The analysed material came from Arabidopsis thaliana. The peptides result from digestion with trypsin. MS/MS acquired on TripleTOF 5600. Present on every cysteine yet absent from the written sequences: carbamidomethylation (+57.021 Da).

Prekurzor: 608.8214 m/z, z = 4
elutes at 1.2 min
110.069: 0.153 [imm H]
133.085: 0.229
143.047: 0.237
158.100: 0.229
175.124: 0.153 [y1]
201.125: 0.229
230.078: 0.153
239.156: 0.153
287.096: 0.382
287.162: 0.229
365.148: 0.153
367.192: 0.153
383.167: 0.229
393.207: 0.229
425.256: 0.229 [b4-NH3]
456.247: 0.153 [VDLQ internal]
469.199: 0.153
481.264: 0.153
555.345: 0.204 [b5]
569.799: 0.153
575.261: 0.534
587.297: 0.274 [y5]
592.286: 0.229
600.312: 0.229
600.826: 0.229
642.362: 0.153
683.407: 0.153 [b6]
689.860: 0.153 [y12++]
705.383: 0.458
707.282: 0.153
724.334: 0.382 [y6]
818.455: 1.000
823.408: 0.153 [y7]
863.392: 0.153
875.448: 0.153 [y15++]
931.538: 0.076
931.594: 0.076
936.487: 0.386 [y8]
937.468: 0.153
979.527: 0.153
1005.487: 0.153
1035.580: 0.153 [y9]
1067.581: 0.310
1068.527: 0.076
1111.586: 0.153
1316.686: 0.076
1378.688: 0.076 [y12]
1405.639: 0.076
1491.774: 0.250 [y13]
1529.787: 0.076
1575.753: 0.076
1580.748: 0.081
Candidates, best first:
#1 KVVDLQEELDIDVLVHGEPER - 99%
Modified residues: none
Molecular formula: C106H174N28O37
Calculated monoisotopic mass: 2431.2595 Da
Intensity explained: 28%
Bond coverage: 10 of 20
Stretches of unproven order: K1-L5, D10-D12, G17-E20